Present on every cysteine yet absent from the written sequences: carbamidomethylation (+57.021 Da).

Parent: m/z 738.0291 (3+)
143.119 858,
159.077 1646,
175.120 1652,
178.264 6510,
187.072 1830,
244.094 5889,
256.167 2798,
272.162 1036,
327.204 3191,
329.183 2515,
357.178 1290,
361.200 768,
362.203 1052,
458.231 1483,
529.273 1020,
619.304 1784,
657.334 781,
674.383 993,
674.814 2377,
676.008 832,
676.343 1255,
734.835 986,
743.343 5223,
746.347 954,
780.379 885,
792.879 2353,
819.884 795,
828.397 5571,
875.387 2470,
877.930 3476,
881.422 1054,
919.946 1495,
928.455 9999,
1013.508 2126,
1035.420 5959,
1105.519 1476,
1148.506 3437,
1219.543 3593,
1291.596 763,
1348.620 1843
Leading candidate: DAGITVAVHGWSHTNHAGPER
Assignment confidence: 99%
Molecular formula: C95H142N32O30
Calculated mass: 2211.0570 Da
Precursor mass error: +3.8 ppm
Share of listed intensity explained: 63%
Protein: Hypothetical conserved protein (RHE_PE00051, Q2K047)
Precursor neutral mass: 2211.065 Da
Residues the ladder does not order: D1-A2, S12-H13, N15-H16, G18-E20
Annotation:
143.119 858 = n/a,
159.077 1646 = a2,
175.120 1652 = y1,
178.264 6510 = n/a,
187.072 1830 = b2,
244.094 5889 = b3,
256.167 2798 = n/a,
272.162 1036 = internal-GIT,
327.204 3191 = n/a,
329.183 2515 = a4,
357.178 1290 = b4,
361.200 768 = n/a,
362.203 1052 = n/a,
458.231 1483 = b5,
529.273 1020 = y5,
619.304 1784 = n/a,
657.334 781 = n/a,
674.383 993 = n/a,
674.814 2377 = y12^2+,
676.008 832 = y19^3+,
676.343 1255 = y19^3+ M+1,
734.835 986 = y13-NH3^2+,
743.343 5223 = y13^2+,
746.347 954 = n/a,
780.379 885 = y7,
792.879 2353 = y14^2+,
819.884 795 = y15-NH3^2+,
828.397 5571 = y15^2+,
875.387 2470 = n/a,
877.930 3476 = b17^2+,
881.422 1054 = y8,
919.946 1495 = y17-NH3^2+,
928.455 9999 = y17^2+,
1013.508 2126 = y19^2+,
1035.420 5959 = n/a,
1105.519 1476 = y10,
1148.506 3437 = n/a,
1219.543 3593 = n/a,
1291.596 763 = y11,
1348.620 1843 = y12

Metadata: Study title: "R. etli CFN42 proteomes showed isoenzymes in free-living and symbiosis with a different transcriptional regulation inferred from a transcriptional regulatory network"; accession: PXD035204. The analysed material came from Rhizobium etli CFN 42. Sample conditions: strain: CFN42; material: bacteroids from root nodules; setting: symbiosis with Phaseolus vulgaris; time: 18 days post-inoculation. Enzyme: trypsin. Acquired on LTQ with HCD.